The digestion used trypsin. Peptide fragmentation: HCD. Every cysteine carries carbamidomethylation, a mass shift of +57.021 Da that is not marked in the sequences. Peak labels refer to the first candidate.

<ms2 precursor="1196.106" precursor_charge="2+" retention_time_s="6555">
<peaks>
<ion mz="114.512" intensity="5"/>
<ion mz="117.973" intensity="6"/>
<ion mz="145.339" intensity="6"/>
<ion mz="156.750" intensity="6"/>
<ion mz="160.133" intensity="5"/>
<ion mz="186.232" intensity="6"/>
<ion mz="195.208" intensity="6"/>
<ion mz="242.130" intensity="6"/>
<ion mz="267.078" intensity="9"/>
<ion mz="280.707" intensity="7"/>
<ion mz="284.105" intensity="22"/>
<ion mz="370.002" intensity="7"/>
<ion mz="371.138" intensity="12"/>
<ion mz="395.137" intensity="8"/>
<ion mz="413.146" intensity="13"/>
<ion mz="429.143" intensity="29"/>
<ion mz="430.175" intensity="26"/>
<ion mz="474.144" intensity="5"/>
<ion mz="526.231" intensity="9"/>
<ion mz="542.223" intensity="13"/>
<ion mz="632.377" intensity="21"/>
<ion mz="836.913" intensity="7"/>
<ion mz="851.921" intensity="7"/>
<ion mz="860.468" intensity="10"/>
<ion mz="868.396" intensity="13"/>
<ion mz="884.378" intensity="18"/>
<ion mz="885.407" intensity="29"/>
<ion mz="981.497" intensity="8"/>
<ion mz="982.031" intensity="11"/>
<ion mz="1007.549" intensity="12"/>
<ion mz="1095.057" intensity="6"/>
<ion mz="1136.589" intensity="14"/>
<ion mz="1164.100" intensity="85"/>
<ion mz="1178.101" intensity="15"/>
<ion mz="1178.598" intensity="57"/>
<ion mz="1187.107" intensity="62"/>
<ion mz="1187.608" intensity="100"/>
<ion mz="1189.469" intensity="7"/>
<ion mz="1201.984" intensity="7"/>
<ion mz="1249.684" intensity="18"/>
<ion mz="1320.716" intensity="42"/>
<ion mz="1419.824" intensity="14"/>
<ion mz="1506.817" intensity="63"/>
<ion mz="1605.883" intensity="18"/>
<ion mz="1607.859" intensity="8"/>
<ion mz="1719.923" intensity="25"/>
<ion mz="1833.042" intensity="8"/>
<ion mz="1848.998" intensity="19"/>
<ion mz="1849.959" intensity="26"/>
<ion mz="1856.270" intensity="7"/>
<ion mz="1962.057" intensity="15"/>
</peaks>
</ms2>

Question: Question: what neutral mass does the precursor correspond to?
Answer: 2390.197 Da = 2 × (m/z − 1.00728).

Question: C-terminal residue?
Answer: Lysine (K)

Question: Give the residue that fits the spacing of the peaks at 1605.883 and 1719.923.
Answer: That is a gap of 114.040, so it matches asparagine (N) (residue mass 114.043).

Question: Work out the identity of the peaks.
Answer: 632.377 [y_5]; 1007.549 [y_8]; 1136.589 [y_9]; 1249.684 [y_10]; 1320.716 [y_11]; 1506.817 [y_13]; 1605.883 [y_14]; 1719.923 [y_15]; 1962.057 [y_17]; 430.175 [b_3]; 885.407 [b_7]; 284.105 [b_2-H2O]; 413.146 [b_3-NH3]; 526.231 [b_4-NH3]; 868.396 [b_7-NH3]; 1187.107 [p-H2O++]; 1187.608 [p-NH3++]

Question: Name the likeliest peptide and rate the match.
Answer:
1. (+42.01)-QMQLENVSVALEFLDRESIK, fairly high

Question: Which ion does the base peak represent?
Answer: Ion: p-NH3++. m/z: 1187.608. Corresponds to the whole peptide after loss of ammonia.

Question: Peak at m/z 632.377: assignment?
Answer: That peak, m/z 632.377, is y_5: the last 5 residues (RESIK), charge 1+.